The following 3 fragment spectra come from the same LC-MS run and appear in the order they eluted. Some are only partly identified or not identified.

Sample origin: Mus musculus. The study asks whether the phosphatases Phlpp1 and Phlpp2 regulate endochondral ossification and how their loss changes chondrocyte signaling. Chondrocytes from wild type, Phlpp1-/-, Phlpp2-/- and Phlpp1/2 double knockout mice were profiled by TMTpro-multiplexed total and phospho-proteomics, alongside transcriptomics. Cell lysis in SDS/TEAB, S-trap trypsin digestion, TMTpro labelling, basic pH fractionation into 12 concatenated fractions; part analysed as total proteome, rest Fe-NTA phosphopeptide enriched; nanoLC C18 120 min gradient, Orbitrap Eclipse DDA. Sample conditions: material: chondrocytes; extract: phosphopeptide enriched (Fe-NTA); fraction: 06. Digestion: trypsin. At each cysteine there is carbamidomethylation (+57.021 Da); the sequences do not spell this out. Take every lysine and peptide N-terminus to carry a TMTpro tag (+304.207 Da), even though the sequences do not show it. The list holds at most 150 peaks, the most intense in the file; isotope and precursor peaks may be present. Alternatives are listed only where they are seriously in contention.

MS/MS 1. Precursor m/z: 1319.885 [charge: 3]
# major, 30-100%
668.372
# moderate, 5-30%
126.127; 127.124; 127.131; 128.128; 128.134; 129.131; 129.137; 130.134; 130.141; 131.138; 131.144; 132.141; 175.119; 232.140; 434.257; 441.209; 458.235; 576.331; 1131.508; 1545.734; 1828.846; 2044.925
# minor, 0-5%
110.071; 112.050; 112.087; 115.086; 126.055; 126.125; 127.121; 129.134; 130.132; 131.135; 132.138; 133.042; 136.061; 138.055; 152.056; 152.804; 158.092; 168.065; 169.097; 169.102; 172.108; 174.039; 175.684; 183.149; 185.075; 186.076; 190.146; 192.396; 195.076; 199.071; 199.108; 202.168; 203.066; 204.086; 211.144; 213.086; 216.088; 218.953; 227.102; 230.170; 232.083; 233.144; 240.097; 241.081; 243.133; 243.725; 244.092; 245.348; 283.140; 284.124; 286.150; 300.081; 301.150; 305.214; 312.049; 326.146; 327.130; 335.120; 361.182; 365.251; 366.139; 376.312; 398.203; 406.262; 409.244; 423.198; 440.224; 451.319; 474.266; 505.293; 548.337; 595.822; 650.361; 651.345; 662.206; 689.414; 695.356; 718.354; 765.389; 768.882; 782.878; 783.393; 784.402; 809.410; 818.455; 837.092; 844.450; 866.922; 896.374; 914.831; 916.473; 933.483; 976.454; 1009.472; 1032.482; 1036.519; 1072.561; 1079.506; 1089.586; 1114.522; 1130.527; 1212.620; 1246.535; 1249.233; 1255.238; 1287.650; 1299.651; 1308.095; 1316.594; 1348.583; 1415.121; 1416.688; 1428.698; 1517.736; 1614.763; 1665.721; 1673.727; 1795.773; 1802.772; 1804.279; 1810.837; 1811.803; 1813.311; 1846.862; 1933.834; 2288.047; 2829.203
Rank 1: EAALEDRES[Phospho]EEVSDS[Phospho]ELEQTDSCTDPLPEGR - 30% / EAALEDRES[Phospho]EEVSDSELEQT[Phospho]DSCTDPLPEGR - 30% / EAALEDRES[Phospho]EEVS[Phospho]DSELEQTDSCTDPLPEGR - 15% / EAALEDRESEEVS[Phospho]DS[Phospho]ELEQTDSCTDPLPEGR - 10%
These differ only in where the modification sits.
Matched peaks under the best match: y1 (175.12), y2 (232.14), y3 (361.18), y4 (458.24), y6 (668.37), y7 (783.39), y10 (1131.51), y11 (1246.54), b1 (434.26), b2 (505.29), b3 (576.33), b4 (689.41), b5 (818.46), b6 (933.48), b7 (1089.59), y1-NH3 (158.09), y4-H2O (440.22), y4-NH3 (441.21), y6-H2O (650.36), y6-NH3 (651.35), y7-H2O (765.39), b7-NH3 (1072.56), b9-H3PO4 (1287.65), b10-H3PO4 (1416.69), b11-H3PO4 (1545.73), b13-H2O (1811.80), b14-H3PO4 (1846.86), a1 (406.26), a3 (548.34), PL-CO internal (183.15), PE-CO internal (199.11), SD internal (203.07), PL internal (211.14), DP internal (213.09), PE internal (227.10), LE internal (243.13), PEG internal (284.12), RE internal (286.15), imm R-NH3 (112.09), imm C(cam) (133.04), whole tag (305.21), tag reporter (126.13), tag reporter (126.13), tag reporter (127.12), tag reporter (127.12), tag reporter (127.13), tag reporter (128.13), tag reporter (128.13), tag reporter (129.13), tag reporter (129.13), tag reporter (129.14), tag reporter (130.13), tag reporter (130.13), tag reporter (130.14), tag reporter (131.14), tag reporter (131.14), tag reporter (131.14), tag reporter (132.14), tag reporter (132.14), y2 13C (233.14)

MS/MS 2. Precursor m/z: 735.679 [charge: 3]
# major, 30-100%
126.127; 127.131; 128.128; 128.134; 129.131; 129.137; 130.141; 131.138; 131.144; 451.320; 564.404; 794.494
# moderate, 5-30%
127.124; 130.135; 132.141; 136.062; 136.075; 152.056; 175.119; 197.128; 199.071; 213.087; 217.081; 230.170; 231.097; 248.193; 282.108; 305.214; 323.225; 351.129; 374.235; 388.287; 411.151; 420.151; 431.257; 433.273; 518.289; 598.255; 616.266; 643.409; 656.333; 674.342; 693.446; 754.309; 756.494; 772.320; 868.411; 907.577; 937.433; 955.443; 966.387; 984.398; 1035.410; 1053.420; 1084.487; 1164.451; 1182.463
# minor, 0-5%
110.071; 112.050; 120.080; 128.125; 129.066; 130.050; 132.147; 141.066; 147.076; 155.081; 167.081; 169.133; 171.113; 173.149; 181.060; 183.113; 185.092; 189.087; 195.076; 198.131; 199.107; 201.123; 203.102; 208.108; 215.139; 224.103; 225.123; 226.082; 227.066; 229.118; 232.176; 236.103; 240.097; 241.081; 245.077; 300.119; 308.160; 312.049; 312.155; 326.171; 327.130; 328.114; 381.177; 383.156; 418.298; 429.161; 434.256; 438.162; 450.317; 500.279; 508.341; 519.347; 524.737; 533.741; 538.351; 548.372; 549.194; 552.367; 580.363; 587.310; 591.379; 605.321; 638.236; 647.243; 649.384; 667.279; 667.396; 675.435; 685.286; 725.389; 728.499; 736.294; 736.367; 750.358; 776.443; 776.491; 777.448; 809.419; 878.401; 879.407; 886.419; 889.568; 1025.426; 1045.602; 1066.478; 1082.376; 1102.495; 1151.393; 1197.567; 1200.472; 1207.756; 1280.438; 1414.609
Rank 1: S[Phospho]GSSS[Phospho]PDSEITELK - 70% / S[Phospho]GSS[Phospho]SPDSEITELK - 25%
These differ only in where the modification sits.
Matched peaks under the best match: y1 (451.32), y2 (564.40), y3 (693.45), y4 (794.49), y5 (907.58), b3 (616.27), b7 (1082.38), y3-H2O (675.44), y5-H2O (889.57), b2-H3PO4 (431.26), b3-H3PO4 (518.29), b3-H2O (598.26), b4-H3PO4 (605.32), b4-H2O (685.29), b5-H3PO4 (772.32), b7-H3PO4 (984.40), b8-H2O (1151.39), b9-H3PO4 (1200.47), b9-H2O (1280.44), b11-H3PO4 (1414.61), PDS-H2O internal (282.11), PDS internal (300.12), PDSE internal (429.16), whole tag (305.21), tag reporter (126.13), tag reporter (127.12), tag reporter (127.13), tag reporter (128.13), tag reporter (128.13), tag reporter (128.13), tag reporter (129.13), tag reporter (129.14), tag reporter (130.14), tag reporter (130.14), tag reporter (131.14), tag reporter (131.14), tag reporter (132.14), tag reporter (132.15)

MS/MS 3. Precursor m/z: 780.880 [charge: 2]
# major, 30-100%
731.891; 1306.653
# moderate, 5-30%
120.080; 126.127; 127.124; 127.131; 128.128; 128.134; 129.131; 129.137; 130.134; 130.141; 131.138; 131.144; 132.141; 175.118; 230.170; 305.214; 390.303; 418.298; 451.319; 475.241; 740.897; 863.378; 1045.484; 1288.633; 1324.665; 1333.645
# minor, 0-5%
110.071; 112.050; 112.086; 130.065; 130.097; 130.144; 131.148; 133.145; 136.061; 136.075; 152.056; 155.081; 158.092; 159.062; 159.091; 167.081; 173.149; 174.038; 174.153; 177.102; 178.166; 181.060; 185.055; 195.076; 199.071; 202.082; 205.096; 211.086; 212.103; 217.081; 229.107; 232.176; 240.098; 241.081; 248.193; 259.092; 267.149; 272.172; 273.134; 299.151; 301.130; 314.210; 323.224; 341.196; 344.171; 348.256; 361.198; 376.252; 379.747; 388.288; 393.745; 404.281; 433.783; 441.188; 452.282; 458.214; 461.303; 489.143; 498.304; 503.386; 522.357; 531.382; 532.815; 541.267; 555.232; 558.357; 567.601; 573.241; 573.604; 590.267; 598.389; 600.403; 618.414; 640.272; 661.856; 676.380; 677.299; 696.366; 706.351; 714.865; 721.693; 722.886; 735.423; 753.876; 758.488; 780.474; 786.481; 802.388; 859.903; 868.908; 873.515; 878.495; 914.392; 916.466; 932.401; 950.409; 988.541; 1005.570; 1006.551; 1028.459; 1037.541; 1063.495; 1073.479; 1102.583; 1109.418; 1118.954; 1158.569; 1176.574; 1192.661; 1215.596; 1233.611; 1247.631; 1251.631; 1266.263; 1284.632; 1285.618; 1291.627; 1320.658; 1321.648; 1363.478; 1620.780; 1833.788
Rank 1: LLS[Phospho]WSDNWR - 99%
Bond coverage: 8 of 8
Matched peaks: y1 (175.12), y2 (361.20), y3 (475.24), y4 (590.27), y5 (677.30), y6 (863.38), b1 (418.30), b2 (531.38), y1-NH3 (158.09), y2-NH3 (344.17), y3-NH3 (458.21), y4-NH3 (573.24), y7-H3PO4 (932.40), y8-H3PO4 (1045.48), b3-H3PO4 (600.40), b4-H3PO4 (786.48), b5-H3PO4 (873.52), b6-H3PO4 (988.54), b7-H3PO4 (1102.58), a1 (390.30), a2 (503.39), precursor-H3PO4^2 (731.89), imm R-NH3 (112.09), imm W (159.09), whole tag (305.21), tag reporter (126.13), tag reporter (127.12), tag reporter (127.13), tag reporter (128.13), tag reporter (128.13), tag reporter (129.13), tag reporter (129.14), tag reporter (130.13), tag reporter (130.14), tag reporter (130.14), tag reporter (131.14), tag reporter (131.14), tag reporter (131.15), tag reporter (132.14), tag reporter (133.15)